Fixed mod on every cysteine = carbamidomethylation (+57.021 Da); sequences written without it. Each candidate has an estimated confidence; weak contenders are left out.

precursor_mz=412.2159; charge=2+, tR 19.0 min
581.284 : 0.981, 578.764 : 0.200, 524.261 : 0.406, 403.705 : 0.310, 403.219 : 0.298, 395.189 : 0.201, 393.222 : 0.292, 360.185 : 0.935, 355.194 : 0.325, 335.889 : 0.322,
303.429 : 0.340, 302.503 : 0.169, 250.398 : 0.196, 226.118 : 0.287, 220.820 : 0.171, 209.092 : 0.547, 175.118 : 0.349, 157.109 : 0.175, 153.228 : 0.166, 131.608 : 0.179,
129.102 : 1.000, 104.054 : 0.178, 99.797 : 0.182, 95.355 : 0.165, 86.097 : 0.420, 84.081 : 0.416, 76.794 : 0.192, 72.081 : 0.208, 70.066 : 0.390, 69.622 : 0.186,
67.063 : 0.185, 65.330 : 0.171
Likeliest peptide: NKGMFAR
Reliability: almost certain, 99%
Modified residues: none
Calculated mass: 822.4170 Da
Error: +0.2 ppm
Species: Bacillus atrophaeus
Peak assignments: 84.08 = imm K-NH3 | 104.05 = imm M | 175.12 = y1 | 226.12 = b2-NH3 | 355.19 = y6^2 | 393.22 = y3 | 524.26 = y4 | 581.28 = y5

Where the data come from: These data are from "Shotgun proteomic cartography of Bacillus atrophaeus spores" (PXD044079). Species of origin: Bacillus atrophaeus ATCC 9372. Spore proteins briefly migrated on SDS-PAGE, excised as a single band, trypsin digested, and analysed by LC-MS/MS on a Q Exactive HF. The sample: strain: ATCC 9372; material: spores; extract: SDS-PAGE single band, trypsin digest. Peptides were produced with trypsin as the protease. Spectra were acquired on Q Exactive HF.